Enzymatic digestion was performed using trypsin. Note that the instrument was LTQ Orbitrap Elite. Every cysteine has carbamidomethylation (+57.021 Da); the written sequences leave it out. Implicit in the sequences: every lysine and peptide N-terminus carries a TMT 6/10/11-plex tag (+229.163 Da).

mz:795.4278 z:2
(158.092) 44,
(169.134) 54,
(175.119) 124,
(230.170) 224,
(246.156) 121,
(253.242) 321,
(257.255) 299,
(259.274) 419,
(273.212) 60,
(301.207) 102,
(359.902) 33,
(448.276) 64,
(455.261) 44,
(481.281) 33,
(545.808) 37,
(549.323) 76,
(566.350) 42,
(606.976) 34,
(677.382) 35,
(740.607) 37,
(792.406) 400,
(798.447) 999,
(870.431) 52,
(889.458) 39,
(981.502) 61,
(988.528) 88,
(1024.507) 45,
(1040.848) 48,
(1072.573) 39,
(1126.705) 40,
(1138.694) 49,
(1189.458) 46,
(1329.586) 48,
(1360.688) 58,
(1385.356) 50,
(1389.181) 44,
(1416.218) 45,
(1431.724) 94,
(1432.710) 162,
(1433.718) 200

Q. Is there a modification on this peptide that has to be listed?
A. No, none.

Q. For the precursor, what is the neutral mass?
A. It comes to 1588.841 Da, via (m/z − 1.00728) × 2.

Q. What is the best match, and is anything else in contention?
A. AFTQDPVINEAR
Match confidence: 99%

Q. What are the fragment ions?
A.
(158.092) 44 y1-NH3,
(169.134) 54 ?,
(175.119) 124 y1,
(230.170) 224 cleaved tag,
(246.156) 121 y2,
(253.242) 321 ?,
(257.255) 299 ?,
(259.274) 419 ?,
(273.212) 60 a1,
(301.207) 102 b1,
(359.902) 33 ?,
(448.276) 64 b2,
(455.261) 44 ?,
(481.281) 33 ?,
(545.808) 37 ?,
(549.323) 76 b3,
(566.350) 42 ?,
(606.976) 34 ?,
(677.382) 35 b4,
(740.607) 37 ?,
(792.406) 400 b5,
(798.447) 999 y7,
(870.431) 52 ?,
(889.458) 39 b6,
(981.502) 61 ?,
(988.528) 88 b7,
(1024.507) 45 y9-NH3,
(1040.848) 48 ?,
(1072.573) 39 ?,
(1126.705) 40 ?,
(1138.694) 49 ?,
(1189.458) 46 ?,
(1329.586) 48 ?,
(1360.688) 58 ?,
(1385.356) 50 ?,
(1389.181) 44 ?,
(1416.218) 45 ?,
(1431.724) 94 ?,
(1432.710) 162 ?,
(1433.718) 200 ?

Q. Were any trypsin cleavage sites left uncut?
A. Count: 0.

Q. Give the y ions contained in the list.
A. y1, y2 and y7.

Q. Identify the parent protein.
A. Mitochondrial import receptor subunit TOM70 (MGAL_10B059104, A0A8B6EBS0), residues 254 to 265.

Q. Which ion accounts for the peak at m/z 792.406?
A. m/z 792.406: b5, the first 5 residues (AFTQD), charge 1+.